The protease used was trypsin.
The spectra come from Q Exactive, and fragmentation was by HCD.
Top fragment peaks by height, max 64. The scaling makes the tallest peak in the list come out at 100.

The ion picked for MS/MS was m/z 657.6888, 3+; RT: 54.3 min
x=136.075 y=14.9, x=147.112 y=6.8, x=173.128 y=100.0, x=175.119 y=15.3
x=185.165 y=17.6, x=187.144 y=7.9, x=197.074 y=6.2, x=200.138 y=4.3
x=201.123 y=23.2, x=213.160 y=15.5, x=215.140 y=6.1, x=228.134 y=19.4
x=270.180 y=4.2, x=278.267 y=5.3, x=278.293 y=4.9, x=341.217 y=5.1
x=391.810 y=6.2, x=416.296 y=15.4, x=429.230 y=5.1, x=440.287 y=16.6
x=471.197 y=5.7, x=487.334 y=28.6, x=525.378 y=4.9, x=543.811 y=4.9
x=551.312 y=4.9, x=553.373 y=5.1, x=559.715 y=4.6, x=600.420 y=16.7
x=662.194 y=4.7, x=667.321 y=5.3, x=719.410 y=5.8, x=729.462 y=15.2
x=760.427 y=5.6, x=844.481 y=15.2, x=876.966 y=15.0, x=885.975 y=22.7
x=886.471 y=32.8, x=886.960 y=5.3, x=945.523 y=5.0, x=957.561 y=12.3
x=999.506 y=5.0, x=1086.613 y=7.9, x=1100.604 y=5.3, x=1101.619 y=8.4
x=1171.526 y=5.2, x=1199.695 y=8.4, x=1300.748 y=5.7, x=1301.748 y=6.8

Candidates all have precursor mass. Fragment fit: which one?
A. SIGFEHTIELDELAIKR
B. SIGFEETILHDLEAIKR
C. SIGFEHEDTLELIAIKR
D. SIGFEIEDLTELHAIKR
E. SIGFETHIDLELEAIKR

Candidate A.

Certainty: firm
Annotated peaks: 175.119 = y(1)+; 416.296 = y(3)+; 487.334 = y(4)+; 600.420 = y(5)+; 729.462 = y(6)+; 844.481 = y(7)+; 957.561 = y(8)+; 1086.613 = y(9)+; 543.811 = y(9)++; 1199.695 = y(10)+; 1300.748 = y(11)+; 719.410 = y(12)++; 885.975 = y(15)++; 201.123 = b(2)+; 200.138 = y(3)-NH3++; 876.966 = y(15)-H2O++; 173.128 = a(2)+; 187.144 = int TI-CO; 215.140 = int TI; 471.197 = int GFEH; 886.471 = y(15)++ 13C; 1301.748 = y(11)+ 13C